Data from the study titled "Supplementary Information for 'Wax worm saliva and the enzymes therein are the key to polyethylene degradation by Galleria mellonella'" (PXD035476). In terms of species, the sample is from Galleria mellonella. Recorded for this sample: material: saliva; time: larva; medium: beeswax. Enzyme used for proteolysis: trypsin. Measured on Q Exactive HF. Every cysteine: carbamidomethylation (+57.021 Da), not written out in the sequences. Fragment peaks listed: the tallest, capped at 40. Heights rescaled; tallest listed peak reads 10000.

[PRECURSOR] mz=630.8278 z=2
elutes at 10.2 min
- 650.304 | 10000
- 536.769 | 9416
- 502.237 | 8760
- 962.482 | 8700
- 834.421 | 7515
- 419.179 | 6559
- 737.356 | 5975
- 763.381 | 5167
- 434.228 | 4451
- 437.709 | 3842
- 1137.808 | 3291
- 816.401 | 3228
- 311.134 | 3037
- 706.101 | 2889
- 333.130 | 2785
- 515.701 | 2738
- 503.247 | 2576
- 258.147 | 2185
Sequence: AVQGAAITDGTEK
Certainty: highly likely, 90%
Intensity explained: 54%; Cleavages seen: 5 of 12; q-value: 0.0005; Species: Galleria mellonella; Neutral mass: 1259.641 Da; Order not fixed by the main ion series: A1-Q3, G4-A5, T8-D9, G10-K13
Explained peaks: 434.228 -> y4; 650.304 -> y6; 763.381 -> y7; 834.421 -> y8; 962.482 -> y10; 258.147 -> y2-H2O; 816.401 -> y8-H2O; 536.769 -> y11-H2O²⁺